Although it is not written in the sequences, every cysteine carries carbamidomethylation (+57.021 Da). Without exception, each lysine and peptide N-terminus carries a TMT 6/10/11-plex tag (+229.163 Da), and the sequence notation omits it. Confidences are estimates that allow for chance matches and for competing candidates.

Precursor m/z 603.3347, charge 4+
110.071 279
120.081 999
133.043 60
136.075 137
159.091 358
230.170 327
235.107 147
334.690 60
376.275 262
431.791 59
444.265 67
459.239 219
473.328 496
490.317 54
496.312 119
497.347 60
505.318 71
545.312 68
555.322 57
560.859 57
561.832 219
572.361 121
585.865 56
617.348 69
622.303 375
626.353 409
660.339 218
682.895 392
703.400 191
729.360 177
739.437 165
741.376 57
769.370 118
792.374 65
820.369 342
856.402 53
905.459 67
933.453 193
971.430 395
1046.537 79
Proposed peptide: DVTDCLLIEMEKEK (confidence 99%)
Elemental formula: C96[13C]12H183N20[15N]3O33S2; Mass error: -0.3 ppm; Share of listed intensity explained: 42%; Cleavages seen: 12 of 13; Protein match: Cytochrome P450 2E1 (Cyp2e1, Q05421); Position in protein: 264-277; Species: Mus musculus; Precursor neutral mass: 2409.310 Da; Residues whose order the peaks leave open: D1-V2
Fragment assignments:
  626.35 y6^2
  682.90 y7^2
  820.37 b5
  230.17 tag ion
  376.28 y1
  561.83 y5^2
  660.34 b4
  933.45 b6
  739.44 y8^2
  496.31 y4^2
  1046.54 b7
  505.32 y2
  617.35 y6-18^2
  545.31 b3
  905.46 a6
  444.27 b2
  792.37 a5
  133.04 immonium C(cam)
  431.79 y3^2

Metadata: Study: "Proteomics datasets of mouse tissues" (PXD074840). The sample was obtained from Mus musculus. Sample conditions: strain: C57BL/6N; sex: male and female mixed in TMT set. Protein digestion was performed with trypsin. Instrument: Orbitrap Exploris 240, HCD.